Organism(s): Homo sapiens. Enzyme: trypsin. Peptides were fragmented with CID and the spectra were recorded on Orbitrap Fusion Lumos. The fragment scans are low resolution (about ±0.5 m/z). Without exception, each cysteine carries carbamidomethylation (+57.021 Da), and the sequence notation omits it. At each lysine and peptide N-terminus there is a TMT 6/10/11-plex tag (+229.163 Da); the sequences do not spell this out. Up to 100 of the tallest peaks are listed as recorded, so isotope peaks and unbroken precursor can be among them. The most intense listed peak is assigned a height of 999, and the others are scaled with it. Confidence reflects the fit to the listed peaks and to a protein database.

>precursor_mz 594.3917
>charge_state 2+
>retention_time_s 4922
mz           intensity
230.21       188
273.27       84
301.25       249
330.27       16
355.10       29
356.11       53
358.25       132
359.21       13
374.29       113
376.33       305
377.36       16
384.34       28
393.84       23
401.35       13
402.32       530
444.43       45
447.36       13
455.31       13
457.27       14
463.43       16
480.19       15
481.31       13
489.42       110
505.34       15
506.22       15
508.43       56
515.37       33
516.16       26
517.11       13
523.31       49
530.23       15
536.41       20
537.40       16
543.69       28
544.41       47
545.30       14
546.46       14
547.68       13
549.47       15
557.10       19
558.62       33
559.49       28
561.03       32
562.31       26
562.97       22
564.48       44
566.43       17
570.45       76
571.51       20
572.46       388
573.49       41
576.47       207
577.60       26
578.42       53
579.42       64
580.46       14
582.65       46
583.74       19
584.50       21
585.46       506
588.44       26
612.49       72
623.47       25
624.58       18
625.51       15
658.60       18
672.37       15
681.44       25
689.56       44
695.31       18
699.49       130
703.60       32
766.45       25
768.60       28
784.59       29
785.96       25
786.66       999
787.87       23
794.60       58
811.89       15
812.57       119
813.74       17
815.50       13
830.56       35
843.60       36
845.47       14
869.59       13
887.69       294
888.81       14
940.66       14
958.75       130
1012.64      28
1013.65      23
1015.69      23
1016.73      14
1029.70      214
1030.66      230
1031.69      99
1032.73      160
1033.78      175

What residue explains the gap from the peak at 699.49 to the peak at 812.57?
Subtraction gives 113.08, which matches the residue mass of leucine or isoleucine (L/I) (113.08).

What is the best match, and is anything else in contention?
ATPLSIK
Confidence: very high, 99%

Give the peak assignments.
376.33 [y(1)], 489.42 [y(2)], 576.47 [y(3)], 689.56 [y(4)], 786.66 [y(5)], 393.84 [y(5)++], 887.69 [y(6)], 444.43 [y(6)++], 301.25 [b(1)], 402.32 [b(2)], 612.49 [b(4)], 699.49 [b(5)], 812.57 [b(6)], 358.25 [y(1)-H2O], 768.60 [y(5)-H2O], 384.34 [b(2)-H2O], 681.44 [b(5)-H2O], 794.60 [b(6)-H2O], 273.27 [a(1)], 374.29 [a(2)], 584.50 [a(4)], 784.59 [a(6)], 585.46 [precursor-H2O++], 359.21 [y(1)-H2O M+1], 377.36 [y(1) M+1], 577.60 [y(3) M+1], 813.74 [b(6) M+1], 888.81 [y(6) M+1]

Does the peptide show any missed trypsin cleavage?
No.

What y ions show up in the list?
y1, y2, y3, y4, y5 and y6.